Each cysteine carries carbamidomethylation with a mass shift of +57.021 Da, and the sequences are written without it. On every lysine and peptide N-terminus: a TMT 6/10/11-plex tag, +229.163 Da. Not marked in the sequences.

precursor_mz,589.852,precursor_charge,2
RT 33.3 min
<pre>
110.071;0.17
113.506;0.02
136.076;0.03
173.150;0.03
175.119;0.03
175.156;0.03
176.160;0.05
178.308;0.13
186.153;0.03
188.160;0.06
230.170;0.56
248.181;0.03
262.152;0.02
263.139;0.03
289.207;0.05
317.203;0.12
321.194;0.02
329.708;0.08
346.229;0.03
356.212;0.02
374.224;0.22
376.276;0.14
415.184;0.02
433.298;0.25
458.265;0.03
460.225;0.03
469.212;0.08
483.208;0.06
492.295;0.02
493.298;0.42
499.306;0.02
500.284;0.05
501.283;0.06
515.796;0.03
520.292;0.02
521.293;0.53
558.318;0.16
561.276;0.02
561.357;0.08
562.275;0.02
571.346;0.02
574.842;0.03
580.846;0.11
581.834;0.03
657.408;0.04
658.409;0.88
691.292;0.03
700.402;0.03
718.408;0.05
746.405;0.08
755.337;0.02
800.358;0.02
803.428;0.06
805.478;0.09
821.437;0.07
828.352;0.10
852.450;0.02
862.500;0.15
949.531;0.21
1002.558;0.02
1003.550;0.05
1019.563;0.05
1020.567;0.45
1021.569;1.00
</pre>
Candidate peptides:
1. SGFPQGK | 99%
Modifications: only the fixed ones; Chemical formula: C48[13C]8H89N11[15N]2O14; Bonds covered: 6 of 6; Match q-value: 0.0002; Measured neutral mass: 1177.689 Da; Residues whose order the peaks leave open: none
Peak assignments:
230.170  whole tag
289.207  a1
317.203  b1
321.194  y4-NH3(2+)
329.708  y4(2+)
346.229  a2
356.212  b2-H2O
374.224  b2
376.276  y1
433.298  y2
493.298  a3
521.293  b3
561.357  y3
580.846  precursor-H2O(2+)
658.409  y4
718.408  a5
746.405  b5
803.428  b6
805.478  y5
862.500  y6

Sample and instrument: Organism: Arabidopsis thaliana. Sample details: strain: Col-4; material: seedlings; genotype: wild type; medium: half-strength Murashige and Skoog, 1% sucrose, agar; fraction: 5. Digestion protease: trypsin. Spectra from Orbitrap Fusion Lumos, fragmentation method HCD.